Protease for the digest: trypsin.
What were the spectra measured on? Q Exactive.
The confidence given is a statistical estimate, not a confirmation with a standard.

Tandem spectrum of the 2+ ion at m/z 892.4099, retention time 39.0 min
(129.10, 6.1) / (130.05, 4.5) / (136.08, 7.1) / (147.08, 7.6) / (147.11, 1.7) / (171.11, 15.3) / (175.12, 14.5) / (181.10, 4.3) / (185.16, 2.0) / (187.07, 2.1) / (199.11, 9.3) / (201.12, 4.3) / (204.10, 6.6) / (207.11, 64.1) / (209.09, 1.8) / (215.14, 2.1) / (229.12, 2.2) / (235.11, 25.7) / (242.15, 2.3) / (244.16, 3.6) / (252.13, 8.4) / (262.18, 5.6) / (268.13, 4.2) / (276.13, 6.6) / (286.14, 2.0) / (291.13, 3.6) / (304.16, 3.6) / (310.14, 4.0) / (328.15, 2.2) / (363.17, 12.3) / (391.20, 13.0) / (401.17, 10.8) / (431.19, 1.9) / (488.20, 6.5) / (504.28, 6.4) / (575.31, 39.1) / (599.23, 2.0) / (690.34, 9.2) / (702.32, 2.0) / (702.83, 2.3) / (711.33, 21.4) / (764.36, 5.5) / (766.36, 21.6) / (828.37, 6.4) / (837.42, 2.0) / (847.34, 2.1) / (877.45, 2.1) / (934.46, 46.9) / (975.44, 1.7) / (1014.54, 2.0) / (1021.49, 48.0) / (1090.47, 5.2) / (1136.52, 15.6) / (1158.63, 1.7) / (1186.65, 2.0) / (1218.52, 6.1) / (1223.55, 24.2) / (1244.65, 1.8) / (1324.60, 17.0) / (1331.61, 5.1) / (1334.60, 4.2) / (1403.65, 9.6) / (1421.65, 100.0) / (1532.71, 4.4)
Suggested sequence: SFQPTSDSPFDALSER
Reliability: very high, 99%
Theoretical neutral mass: 1782.8061 Da; Precursor mass error: -0.5 ppm; Explained intensity: 82%; Backbone bonds with an ion: 14 of 15; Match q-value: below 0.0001; Precursor neutral mass: 1782.805 Da; Stretches of unproven order: S1-F2
Matched peaks: [(1421.65, "y13"), (207.11, "a2"), (1021.49, "y9"), (934.46, "y8"), (575.31, "y5"), (235.11, "b2"), (1223.55, "y11"), (766.36, "y14-H2O^2"), (711.33, "y13^2"), (1324.60, "y12"), (1136.52, "y10"), (171.11, "internal PT-CO"), (175.12, "y1"), (391.20, "y3"), (363.17, "b3"), (401.17, "internal PTSD"), (1403.65, "y13-H2O"), (199.11, "internal PT"), (690.34, "y6"), (276.13, "internal FQ"), (488.20, "internal PTSDS"), (504.28, "y4"), (201.12, "internal LS"), (181.10, "internal PT-H2O"), (268.13, "internal PTS-H2O"), (304.16, "y2"), (702.83, "y13-H2O^2 isotope"), (187.07, "internal DA"), (286.14, "internal PTS"), (702.32, "y13-H2O^2"), (837.42, "y7"), (431.19, "internal PFDA")]
Another precursor seems to contribute: THFNDGGVFDQIYSGQ, charge 2, m/z 892.90; its peaks: y1 147.08, y2 204.10, y3 291.13, b8 828.37, b9 975.44, b11 1218.52